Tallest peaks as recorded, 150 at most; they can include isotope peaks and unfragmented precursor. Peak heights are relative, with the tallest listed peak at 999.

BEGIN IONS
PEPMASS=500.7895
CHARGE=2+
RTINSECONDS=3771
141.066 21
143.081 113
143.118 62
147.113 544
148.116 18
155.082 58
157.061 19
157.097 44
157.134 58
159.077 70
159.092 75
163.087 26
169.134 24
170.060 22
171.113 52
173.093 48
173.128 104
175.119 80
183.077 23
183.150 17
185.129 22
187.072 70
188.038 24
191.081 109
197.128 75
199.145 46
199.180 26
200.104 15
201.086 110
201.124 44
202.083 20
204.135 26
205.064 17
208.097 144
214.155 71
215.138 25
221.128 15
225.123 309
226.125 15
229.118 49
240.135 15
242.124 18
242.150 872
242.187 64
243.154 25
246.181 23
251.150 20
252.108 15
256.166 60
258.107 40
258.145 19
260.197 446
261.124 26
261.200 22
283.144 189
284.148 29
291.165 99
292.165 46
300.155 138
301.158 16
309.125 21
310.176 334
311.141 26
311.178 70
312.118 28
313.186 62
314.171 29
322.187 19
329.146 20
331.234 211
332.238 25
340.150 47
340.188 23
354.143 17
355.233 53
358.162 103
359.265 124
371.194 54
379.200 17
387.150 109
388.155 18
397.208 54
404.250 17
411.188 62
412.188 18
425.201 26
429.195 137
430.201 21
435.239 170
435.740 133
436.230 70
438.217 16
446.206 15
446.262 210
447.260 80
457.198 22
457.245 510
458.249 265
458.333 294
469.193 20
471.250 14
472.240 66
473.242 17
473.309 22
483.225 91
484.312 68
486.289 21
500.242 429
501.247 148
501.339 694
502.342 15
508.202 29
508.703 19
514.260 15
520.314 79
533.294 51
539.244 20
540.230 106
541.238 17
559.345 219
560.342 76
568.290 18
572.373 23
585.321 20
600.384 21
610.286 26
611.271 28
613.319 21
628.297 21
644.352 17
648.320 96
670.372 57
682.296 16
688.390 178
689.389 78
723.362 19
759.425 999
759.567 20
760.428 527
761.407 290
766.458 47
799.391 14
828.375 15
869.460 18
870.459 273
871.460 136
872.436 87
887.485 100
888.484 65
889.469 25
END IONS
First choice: LQAEIDALK
Match confidence: near certain, 99%
Precursor mass error: +4.4 ppm
Share of listed intensity explained: 50%
Backbone bonds with an ion: 8 of 8
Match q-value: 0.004
Stretches of unproven order: none
Labelled peaks:
147.113	y1
260.197	y2
331.234	y3
446.262	y4
559.345	y5
688.390	y6
759.425	y7
887.485	y8
242.150	b2
313.186	b3
242.187	y2-H2O
670.372	y6-H2O
870.459	y8-NH3
435.239	y8-H2O++
225.123	b2-NH3
425.201	b4-NH3
723.362	b7-H2O
214.155	a2
157.134	internal-AL-CO
159.077	internal-DA-CO
173.093	internal-AE-CO
183.077	internal-AE-H2O
185.129	internal-AL
187.072	internal-DA
200.104	internal-QA
201.086	internal-AE
201.124	internal-ID-CO
229.118	internal-ID
300.155	internal-IDA
314.171	internal-AEI
329.146	internal-QAE
340.150	internal-EID-H2O
358.162	internal-EID
429.195	internal-AEID
148.116	y1 13C
226.125	b2-NH3 13C
243.154	b2 13C
261.200	y2 13C
301.158	internal-IDA 13C
332.238	y3 13C
430.201	internal-AEID 13C
435.740	y8-H2O++ 13C
689.389	y6 13C
760.428	y7 13C
871.460	y8-NH3 13C
888.484	y8 13C

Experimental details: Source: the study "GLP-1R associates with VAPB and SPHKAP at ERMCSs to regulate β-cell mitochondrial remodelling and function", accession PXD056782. The sample was prepared from Rattus norvegicus. Sample conditions: material: beta cell line (insulinoma cells); extract: anti-FLAG co-immunoprecipitate, on-bead tryptic digest. The peptides come from proteins digested with trypsin. For these measurements the instrument was Q Exactive and fragmentation was done by HCD.